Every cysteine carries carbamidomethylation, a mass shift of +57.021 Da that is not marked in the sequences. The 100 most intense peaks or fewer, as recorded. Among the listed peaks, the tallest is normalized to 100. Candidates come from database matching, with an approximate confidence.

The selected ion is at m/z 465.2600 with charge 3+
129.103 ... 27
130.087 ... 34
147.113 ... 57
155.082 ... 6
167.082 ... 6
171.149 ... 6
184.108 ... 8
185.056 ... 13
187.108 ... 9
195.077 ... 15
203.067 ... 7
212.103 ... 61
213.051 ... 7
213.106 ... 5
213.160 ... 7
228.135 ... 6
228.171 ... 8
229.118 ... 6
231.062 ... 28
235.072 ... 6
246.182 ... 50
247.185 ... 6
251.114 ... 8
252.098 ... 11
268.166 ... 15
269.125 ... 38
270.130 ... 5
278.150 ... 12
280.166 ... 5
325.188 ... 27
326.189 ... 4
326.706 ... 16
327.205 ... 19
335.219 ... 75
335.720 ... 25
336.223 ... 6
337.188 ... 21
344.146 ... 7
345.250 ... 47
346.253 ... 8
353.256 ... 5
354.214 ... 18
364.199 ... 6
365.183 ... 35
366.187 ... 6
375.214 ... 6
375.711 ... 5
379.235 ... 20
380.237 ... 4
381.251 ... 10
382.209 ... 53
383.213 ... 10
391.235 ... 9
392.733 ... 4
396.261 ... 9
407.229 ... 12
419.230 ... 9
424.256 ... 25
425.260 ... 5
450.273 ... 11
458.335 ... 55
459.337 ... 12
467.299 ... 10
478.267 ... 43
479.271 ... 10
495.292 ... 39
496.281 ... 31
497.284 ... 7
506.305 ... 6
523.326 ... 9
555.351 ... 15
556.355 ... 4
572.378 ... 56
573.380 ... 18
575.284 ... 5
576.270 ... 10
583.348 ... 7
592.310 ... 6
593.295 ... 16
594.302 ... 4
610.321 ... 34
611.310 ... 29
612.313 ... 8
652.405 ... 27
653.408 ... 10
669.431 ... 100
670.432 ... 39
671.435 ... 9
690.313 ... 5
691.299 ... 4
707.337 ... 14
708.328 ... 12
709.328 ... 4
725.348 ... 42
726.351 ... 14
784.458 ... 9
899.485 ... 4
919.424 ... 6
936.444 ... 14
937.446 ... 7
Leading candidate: NPGLLDDPNLVVK
Estimated confidence: 98%
PTMs: none; Molecular formula: C62H104N16O20; Theoretical neutral mass: 1392.7613 Da; Precursor error: -2.2 ppm; Share of listed intensity explained: 86%; Bonds covered: 11 of 12; Protein match: Phosphatidate phosphatase LPIN3 (LPIN3, Q9BQK8); Species: Homo sapiens; Neutral mass: 1392.758 Da; Order not shown by the fragments: N1-P2
Assignments: 147.113 [y1], 246.182 [y2], 345.250 [y3], 458.335 [y4], 572.378 [y5], 669.431 [y6], 335.219 [y6(2+)], 784.458 [y7], 392.733 [y7(2+)], 899.485 [y8], 212.103 [b2], 269.125 [b3], 382.209 [b4], 495.292 [b5], 610.321 [b6], 725.348 [b7], 936.444 [b9], 129.103 [y1-H2O], 130.087 [y1-NH3], 228.171 [y2-H2O], 555.351 [y5-NH3], 652.405 [y6-NH3], 326.706 [y6-NH3(2+)], 195.077 [b2-NH3], 251.114 [b3-H2O], 252.098 [b3-NH3], 364.199 [b4-H2O], 365.183 [b4-NH3], 478.267 [b5-NH3], 592.310 [b6-H2O], 593.295 [b6-NH3], 707.337 [b7-H2O], 708.328 [b7-NH3], 919.424 [b9-NH3], 184.108 [a2], 354.214 [a4], 467.299 [a5], 155.082 [internal PG], 203.067 [internal DD-CO], 213.160 [internal LV], 228.135 [internal NL], 229.118 [internal LD], 231.062 [internal DD], 268.166 [internal PGL], 325.188 [internal PNL], 327.205 [internal NLV], 344.146 [internal LDD], 381.251 [internal PGLL], 424.256 [internal PNLV], 496.281 [internal PGLLD], 523.326 [internal PNLVV], 213.106 [b2+i], 247.185 [y2+i], 270.130 [b3+i], 326.189 [internal PNL+i], 335.720 [y6(2+)+i], 336.223 [y6(2+)+2i], 346.253 [y3+i], 366.187 [b4-NH3+i], 383.213 [b4+i], 425.260 [internal PNLV+i], 459.337 [y4+i], 479.271 [b5-NH3+i], 497.284 [internal PGLLD+i], 556.355 [y5-NH3+i], 573.380 [y5+i], 594.302 [b6-NH3+i], 653.408 [y6-NH3+i], 670.432 [y6+i], 671.435 [y6+2i], 709.328 [b7-NH3+i], 726.351 [b7+i], 937.446 [b9+i]

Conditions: The sample was obtained from Homo sapiens. Proteins were proteolysed with trypsin. Dissociation method: HCD.